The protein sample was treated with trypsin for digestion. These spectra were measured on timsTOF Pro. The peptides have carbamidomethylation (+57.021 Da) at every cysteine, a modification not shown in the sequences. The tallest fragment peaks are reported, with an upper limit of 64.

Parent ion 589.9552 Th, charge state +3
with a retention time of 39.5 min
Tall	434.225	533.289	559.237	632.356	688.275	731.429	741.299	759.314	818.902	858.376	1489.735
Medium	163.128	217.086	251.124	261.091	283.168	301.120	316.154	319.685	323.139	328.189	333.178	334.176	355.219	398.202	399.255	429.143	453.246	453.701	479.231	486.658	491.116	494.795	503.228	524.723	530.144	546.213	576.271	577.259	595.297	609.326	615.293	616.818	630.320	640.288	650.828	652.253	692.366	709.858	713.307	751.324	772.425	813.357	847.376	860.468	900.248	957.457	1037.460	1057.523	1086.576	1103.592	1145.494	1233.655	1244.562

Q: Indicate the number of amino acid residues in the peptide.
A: Its length is 16 residues.

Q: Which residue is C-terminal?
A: Lysine, K.

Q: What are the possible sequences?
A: MFAEGEDKEVVVTDAK 0.99

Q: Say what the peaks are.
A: 333.18 [y(3)], 434.23 [y(4)], 533.29 [y(5)], 632.36 [y(6)], 731.43 [y(7)], 860.47 [y(8)], 494.80 [y(9)++], 1103.59 [y(10)], 616.82 [y(11)++], 709.86 [y(13)++], 1489.74 [y(14)], 818.90 [y(15)++], 316.15 [y(3)-NH3], 1086.58 [y(10)-NH3], 251.12 [a(2)]

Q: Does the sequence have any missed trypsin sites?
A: 1 (after K8).